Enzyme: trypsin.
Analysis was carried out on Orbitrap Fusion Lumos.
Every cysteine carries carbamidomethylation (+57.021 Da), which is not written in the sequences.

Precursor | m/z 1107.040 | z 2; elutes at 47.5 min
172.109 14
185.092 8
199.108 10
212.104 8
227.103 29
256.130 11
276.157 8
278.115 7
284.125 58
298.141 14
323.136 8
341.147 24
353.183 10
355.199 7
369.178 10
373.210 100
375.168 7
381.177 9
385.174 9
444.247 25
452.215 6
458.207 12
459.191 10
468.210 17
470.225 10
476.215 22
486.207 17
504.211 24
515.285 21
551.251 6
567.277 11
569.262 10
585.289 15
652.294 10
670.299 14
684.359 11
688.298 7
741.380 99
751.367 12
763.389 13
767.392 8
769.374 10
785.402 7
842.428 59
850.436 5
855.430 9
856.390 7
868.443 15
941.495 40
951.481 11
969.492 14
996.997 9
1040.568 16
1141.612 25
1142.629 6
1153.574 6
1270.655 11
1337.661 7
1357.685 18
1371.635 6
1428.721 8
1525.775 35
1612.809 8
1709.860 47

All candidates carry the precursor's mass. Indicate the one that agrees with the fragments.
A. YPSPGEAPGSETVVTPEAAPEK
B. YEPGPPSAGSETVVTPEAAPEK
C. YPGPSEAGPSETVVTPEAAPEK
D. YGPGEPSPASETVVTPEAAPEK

Option D: YGPGEPSPASETVVTPEAAPEK.

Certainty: firm
Annotation: int. PS at 185.092 | int. TP at 199.108 | int. GPG at 212.104 | int. EP at 227.103 | int. SPA at 256.130 | y2 at 276.157 | int. PGE at 284.125 | int. PEA at 298.141 | int. GPGE at 341.147 | int. PSPA at 353.183 | y3-H2O at 355.199 | int. PEAA at 369.178 | y3 at 373.210 | b4 at 375.168 | int. PGEP at 381.177 | int. PASE at 385.174 | y4 at 444.247 | int. PGEPS at 468.210 | a5 at 476.215 | b5-H2O at 486.207 | b5 at 504.211 | y5 at 515.285 | int. PSPASE at 569.262 | int. PASETV at 585.289 | b7 at 688.298 | y7 at 741.380 | y15 2+ at 763.389 | y8 at 842.428 | y17 2+ at 855.430 | b9 at 856.390 | y9 at 941.495 | y20 2+ at 996.997 | y10 at 1040.568 | y11 at 1141.612 | y12 at 1270.655 | y13 at 1357.685 | b14 at 1371.635 | y14 at 1428.721 | y15 at 1525.775 | y16 at 1612.809 | y17 at 1709.860